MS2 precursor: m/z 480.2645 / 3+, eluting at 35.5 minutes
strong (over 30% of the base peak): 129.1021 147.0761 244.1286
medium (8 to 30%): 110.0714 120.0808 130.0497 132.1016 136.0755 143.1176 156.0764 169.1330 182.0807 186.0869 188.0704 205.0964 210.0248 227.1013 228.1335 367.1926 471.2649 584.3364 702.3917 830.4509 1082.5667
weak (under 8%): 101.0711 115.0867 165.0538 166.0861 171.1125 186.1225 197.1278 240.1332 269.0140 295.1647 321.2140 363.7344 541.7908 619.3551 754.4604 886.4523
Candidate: INNKAC[Carbamidomethyl]GKIPVPQ
Reliability: strong
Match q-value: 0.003 | Protein: Leucine--tRNA ligase, mitochondrial (LARS2, Q15031) | Precursor neutral mass: 1437.772 Da | Termini: one end was not made by the enzyme | Residues whose order the peaks leave open: I1-N2, N3-K8, I9-V11
Explained peaks: 101.0711 = immonium Q | 130.0497 = y1-NH3 | 147.0761 = y1 | 227.1013 = y2-NH3 | 228.1335 = b2 | 244.1286 = y2 | 886.4523 = b8

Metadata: The sample was prepared from Homo sapiens. Conditions of this sample: material: prefrontal cortex, sarkosyl-insoluble filament extract; clinical group: FTLD-TDP type C; extract: sarkosyl-insoluble, chymotrypsin digest; fraction: 3. Enzyme: chymotrypsin. Run on Q Exactive Plus, fragmented with HCD.